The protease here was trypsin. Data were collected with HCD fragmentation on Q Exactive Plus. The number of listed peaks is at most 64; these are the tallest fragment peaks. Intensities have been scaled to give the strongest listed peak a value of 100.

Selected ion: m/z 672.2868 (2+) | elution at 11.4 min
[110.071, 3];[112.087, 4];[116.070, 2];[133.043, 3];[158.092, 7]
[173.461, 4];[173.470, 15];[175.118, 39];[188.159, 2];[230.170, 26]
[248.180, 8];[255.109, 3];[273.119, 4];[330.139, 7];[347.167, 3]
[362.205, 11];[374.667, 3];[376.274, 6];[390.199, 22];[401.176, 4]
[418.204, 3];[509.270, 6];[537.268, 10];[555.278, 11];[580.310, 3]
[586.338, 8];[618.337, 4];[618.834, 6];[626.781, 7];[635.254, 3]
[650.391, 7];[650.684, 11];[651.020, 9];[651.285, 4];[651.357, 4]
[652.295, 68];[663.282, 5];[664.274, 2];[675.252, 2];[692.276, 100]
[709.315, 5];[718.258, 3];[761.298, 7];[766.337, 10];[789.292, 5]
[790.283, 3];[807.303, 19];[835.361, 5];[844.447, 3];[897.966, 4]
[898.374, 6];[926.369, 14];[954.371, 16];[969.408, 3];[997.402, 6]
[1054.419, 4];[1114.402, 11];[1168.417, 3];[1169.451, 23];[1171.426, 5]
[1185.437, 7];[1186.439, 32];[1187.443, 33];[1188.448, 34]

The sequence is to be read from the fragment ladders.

The neutral mass of the precursor (m/z 672.2868, 2+) is 1342.559 Da.

y series (read from the C-terminus; start 19.018, water plus a proton):
y1 175.118: +156.100 = R
y3 347.167: +172.049 = a mass that would fit D + G
y4 418.204: +71.037 = A
y6 635.254: +217.050 = a mass that would fit C(+57.02) + G
y7 692.276: +57.022 = G
y8 807.303: +115.027 = maybe D
y9 954.371: +147.068 = F
Step from the final y ion to the whole peptide (MH+): 389.20 = C(+57.02) with the terminal +229.16

b series, read from the N-terminus, beginning at a proton (1.007):
b1 390.199: +389.192 = C(+57.02) with the terminal +229.16
b2 537.268: +147.069 = F
b3 652.295: +115.027 = maybe D
b4 709.315: +57.020 = G
b5 766.337: +57.022 = G
b6 926.369: +160.032 = C(+57.02)
b7 997.402: +71.033 = A
b8 1054.419: +57.017 = G
b9 1169.451: +115.032 = D
The last b ion falls 156.10 short of MH+ minus water, which corresponds to R

These steps get as far as (+229.16)-C(+57.02)F(115.027 Da)GGC(+57.02)AGDR, leaving the gaps open.

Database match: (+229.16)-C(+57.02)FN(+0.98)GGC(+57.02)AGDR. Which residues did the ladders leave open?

115.027 = N(+0.98) (calculated 115.027)
Its calculated mass is 1342.560 Da, and the precursor gives 1342.559.

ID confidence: 0.99
Assignments: [(692.276, "y7"), (652.295, "b3"), (175.118, "y1"), (230.170, "tag ion"), (1169.451, "b9"), (390.199, "b1"), (807.303, "y8"), (954.371, "y9"), (926.369, "b6"), (362.205, "a1"), (766.337, "b5"), (537.268, "b2"), (330.139, "y3-NH3"), (158.092, "y1-NH3"), (997.402, "b7"), (898.374, "a6"), (509.270, "a2"), (663.282, "p-H2O^2"), (709.315, "b4"), (789.292, "y8-H2O"), (112.087, "Imm-R-NH3"), (401.176, "y4-NH3"), (1054.419, "b8"), (273.119, "y2-NH3"), (790.283, "y8-NH3"), (969.408, "a7"), (133.043, "Imm-C(cam)"), (347.167, "y3"), (418.204, "y4"), (635.254, "y6"), (675.252, "y7-NH3")]